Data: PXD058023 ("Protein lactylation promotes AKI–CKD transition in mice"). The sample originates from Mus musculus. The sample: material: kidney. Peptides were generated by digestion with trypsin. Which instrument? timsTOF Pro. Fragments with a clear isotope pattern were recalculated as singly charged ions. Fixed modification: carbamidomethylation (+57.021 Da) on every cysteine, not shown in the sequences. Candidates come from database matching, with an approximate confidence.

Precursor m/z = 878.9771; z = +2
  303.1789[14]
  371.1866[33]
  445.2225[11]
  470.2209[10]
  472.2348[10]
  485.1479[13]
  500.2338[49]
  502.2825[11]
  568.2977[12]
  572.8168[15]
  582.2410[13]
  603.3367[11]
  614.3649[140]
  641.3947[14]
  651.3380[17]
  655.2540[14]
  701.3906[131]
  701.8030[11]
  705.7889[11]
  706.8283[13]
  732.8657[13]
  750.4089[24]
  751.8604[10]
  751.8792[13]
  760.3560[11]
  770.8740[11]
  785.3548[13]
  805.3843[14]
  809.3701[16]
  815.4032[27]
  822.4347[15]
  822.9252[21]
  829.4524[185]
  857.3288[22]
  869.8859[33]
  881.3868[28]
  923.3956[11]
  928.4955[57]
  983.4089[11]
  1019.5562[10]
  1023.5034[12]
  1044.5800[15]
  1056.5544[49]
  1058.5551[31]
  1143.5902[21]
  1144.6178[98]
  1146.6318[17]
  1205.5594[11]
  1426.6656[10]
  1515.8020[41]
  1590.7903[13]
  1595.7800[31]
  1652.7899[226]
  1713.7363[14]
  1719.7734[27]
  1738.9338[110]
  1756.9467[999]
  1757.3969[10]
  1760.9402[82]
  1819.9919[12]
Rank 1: LQEEITK[hydroxyisobutyryl]QSPTLQR [90%]
Explained intensity: 63% | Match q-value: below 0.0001 | Protein: Ubiquitin carboxyl-terminal hydrolase 14 (Usp14, Q9JMA1) | Location: 294-307 | Taxon: Mus musculus | Stretches of unproven order: T6-K7, P10-L12, Q13-R14
Peaks accounted for:
m/z 303.1789: y_2
m/z 371.1866: b_3
m/z 500.2338: b_4
m/z 572.8168: y_9^2
m/z 614.3649: y_5
m/z 701.3906: y_6
m/z 822.4347: y_13^2
m/z 829.4524: y_7
m/z 928.4955: b_7
m/z 1056.5544: b_8
m/z 1143.5902: b_9
m/z 1144.6178: y_9
m/z 1515.8020: y_12
m/z 1756.9467: p